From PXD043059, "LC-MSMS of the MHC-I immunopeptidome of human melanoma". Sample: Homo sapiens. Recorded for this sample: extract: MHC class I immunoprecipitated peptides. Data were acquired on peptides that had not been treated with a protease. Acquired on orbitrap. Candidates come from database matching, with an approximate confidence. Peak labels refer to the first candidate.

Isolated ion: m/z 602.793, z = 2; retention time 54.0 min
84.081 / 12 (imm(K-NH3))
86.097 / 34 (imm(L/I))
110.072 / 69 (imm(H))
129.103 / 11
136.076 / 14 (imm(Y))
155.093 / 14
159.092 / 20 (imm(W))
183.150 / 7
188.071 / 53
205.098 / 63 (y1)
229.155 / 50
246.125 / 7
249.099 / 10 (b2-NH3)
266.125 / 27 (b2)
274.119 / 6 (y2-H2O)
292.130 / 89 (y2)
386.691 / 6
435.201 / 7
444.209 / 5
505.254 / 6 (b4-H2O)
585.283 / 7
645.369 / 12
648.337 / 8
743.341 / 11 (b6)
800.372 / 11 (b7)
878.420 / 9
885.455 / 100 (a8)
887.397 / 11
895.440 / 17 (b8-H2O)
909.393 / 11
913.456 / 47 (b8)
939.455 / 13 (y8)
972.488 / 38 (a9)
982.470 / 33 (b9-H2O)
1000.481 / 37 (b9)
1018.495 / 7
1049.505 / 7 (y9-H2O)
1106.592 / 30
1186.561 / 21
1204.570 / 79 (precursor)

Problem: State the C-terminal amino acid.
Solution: Tryptophan, W.

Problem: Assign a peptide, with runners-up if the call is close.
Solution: HQKEGYGLSW (near certain, 99%)

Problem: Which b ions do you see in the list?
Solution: b2, b6, b7, b8 and b9.